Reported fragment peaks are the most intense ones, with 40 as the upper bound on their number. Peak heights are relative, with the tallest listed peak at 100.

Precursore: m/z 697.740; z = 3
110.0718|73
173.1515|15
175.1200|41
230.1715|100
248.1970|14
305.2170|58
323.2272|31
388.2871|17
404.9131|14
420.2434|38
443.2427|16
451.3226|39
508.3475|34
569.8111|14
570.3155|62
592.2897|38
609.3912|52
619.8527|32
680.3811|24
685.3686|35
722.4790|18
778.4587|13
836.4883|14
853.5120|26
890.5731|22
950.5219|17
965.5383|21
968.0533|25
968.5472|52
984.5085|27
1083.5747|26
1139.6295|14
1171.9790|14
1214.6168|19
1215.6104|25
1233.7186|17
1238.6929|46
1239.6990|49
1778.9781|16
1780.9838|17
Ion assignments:
- 451.3226: y1 +K(tmtpro)
- 508.3475: y2 +G
- 609.3912: y3 +T
- 722.4790: y4 +I
- 853.5120: y5 +M
- 836.4883: y10++
- 420.2434: b1 +(tmtpro)-D
- 592.2897: b3 +GD
- 1139.6295: b5 +K(tmtpro)D
- 570.3155: b5++
- 1238.6929: b6 +V
- 619.8527: b6++
- 685.3686: b7++ +M
- 305.2170: intact tag
- 1239.6990: b6 M+1
Top candidate: (tmtpro)-DGDK(tmtpro)DVMITGK(tmtpro)
P(correct): 99%
Close rivals: none
PTMs: a TMTpro tag on the N-terminus, a TMTpro tag on K4 and a TMTpro tag on K11 | Intensity explained: 45% | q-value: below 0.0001 | Neutral mass: 2090.198 Da | Residues whose order the peaks leave open: G2-D3, K4-D5

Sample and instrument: The sample is from Mus musculus. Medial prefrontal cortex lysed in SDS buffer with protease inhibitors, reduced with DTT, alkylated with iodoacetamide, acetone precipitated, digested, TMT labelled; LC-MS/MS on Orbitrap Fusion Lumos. The sample: material: medial prefrontal cortex. enzyme=trypsin. Instrument = Orbitrap Fusion Lumos.